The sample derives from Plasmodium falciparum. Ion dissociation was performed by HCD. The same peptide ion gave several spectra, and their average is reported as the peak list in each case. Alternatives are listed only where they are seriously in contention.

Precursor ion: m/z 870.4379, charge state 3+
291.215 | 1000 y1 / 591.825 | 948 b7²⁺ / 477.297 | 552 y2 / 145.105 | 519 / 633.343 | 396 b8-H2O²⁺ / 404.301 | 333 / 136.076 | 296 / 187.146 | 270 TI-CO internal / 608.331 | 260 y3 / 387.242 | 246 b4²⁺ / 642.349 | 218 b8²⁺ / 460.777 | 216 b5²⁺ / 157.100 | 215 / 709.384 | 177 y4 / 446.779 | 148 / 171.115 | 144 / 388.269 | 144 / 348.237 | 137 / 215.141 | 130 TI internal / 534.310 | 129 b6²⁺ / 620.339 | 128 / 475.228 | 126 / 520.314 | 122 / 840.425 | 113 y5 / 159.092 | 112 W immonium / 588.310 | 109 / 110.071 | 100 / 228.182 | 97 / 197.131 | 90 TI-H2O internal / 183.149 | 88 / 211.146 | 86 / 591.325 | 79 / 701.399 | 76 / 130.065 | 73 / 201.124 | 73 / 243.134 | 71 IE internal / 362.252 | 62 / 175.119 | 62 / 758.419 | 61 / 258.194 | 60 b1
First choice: [+144.1021]-INK[+144.1021]EFFDTIEEDMTMWK[+144.1021]
ID confidence: 0.99
Formula: C110[13C]9H181N24[15N]3O34S2
Monoisotopic mass: 2608.2919 Da
Share of listed intensity explained: 60%
Order not shown by the fragments: N2-E4, I9-D12